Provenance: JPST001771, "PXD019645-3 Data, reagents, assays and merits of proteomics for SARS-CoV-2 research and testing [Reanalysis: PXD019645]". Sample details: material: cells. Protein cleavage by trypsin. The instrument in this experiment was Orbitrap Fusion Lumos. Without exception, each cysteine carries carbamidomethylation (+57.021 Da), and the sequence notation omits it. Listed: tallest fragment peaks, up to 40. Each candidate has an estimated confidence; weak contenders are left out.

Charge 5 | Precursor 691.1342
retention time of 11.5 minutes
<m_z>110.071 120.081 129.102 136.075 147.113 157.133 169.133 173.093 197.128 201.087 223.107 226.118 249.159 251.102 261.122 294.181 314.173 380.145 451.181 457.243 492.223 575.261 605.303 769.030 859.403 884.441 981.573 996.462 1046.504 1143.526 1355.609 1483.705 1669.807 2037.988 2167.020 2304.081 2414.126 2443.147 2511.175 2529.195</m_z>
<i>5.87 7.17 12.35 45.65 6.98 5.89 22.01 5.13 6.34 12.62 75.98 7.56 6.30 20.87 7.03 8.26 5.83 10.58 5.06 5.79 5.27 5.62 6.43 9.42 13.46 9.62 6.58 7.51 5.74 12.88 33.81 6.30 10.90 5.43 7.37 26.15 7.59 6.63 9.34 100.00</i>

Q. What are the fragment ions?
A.
  110.071 imm(H)
  120.081 imm(F)
  129.102 y1-H2O
  136.075 imm(Y)
  147.113 y1
  169.133 internal PV-CO
  173.093 internal EA-CO
  197.128 internal PV
  201.087 internal EA
  223.107 a2
  226.118 internal PQ
  251.102 b2
  261.122 internal YP
  294.181 y2
  314.173 internal EAL
  380.145 b3
  451.181 b4
  457.243 y3
  492.223 internal PQHE
  605.303 internal PQHEL
  859.403 y6
  996.462 y7
  1143.526 y8
  1355.609 y10
  1483.705 y11
  2037.988 y16
  2167.020 y17
  2304.081 y18
  2414.126 y19-H2O
  2511.175 y20-H2O
  2529.195 y20

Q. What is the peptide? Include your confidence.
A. SYEALYPVPQHELQQGQKPDFHCLEYFK (confidence 99%)

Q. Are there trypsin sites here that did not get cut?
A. No missed sites.